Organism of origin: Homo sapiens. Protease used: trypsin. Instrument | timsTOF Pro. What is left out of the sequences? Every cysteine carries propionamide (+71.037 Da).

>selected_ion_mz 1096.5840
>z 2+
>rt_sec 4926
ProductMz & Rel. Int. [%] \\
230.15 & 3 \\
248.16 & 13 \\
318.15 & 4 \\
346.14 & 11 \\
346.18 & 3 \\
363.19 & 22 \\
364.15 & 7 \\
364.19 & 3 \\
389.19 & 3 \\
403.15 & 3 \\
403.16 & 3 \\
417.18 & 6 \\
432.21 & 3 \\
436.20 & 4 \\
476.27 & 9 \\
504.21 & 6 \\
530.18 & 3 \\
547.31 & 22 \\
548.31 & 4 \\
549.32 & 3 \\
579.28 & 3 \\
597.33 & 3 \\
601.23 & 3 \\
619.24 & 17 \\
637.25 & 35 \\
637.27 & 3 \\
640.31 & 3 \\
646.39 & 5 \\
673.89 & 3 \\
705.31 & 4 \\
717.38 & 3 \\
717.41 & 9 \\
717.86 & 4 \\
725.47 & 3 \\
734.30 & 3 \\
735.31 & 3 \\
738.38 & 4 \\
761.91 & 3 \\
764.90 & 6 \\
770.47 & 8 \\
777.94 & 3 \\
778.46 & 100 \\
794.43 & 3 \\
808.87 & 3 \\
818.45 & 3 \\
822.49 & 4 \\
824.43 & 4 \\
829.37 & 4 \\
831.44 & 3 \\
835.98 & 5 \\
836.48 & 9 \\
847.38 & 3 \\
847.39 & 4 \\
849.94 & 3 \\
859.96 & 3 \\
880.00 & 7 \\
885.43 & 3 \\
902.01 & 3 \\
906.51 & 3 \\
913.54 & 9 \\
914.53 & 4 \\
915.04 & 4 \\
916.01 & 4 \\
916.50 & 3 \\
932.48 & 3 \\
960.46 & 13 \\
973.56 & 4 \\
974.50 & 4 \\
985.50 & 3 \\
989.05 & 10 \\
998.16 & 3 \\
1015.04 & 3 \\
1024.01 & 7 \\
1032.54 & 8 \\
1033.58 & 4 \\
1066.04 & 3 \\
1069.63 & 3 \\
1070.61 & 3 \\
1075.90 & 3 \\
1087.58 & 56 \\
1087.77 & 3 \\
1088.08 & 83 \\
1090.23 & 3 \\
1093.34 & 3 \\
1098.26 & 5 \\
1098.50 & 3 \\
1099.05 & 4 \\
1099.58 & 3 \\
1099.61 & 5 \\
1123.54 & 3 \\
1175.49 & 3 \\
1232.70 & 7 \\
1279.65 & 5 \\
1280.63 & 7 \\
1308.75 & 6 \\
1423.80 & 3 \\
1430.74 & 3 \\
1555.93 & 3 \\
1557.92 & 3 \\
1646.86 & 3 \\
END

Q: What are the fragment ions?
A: 230.15 -> y2-H2O+, 248.16 -> y2+, 346.14 -> b3-H2O+, 363.19 -> y3+, 364.15 -> b3+, 417.18 -> b4-H2O+, 476.27 -> y4+, 504.21 -> b5-H2O+, 547.31 -> y5+, 619.24 -> b6-H2O+, 637.25 -> b6+, 640.31 -> b11++, 646.39 -> y6+, 717.41 -> y7+, 734.30 -> b7+, 738.38 -> b13++, 764.90 -> b14-H2O++, 778.46 -> y14++, 829.37 -> b8-H2O+, 835.98 -> y15++, 836.48 -> y15++ iso1, 847.38 -> b8+, 849.94 -> b16-H2O++, 906.51 -> y17-NH3++, 913.54 -> y9+, 932.48 -> a9+, 960.46 -> b9+, 1069.63 -> y10+, 1087.58 -> precursor-H2O++, 1088.08 -> precursor-NH3++, 1123.54 -> b10+, 1232.70 -> y11+, 1279.65 -> b11+, 1555.93 -> y14+

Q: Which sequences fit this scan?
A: ESFASDPILYRPVAVALDTK (99%)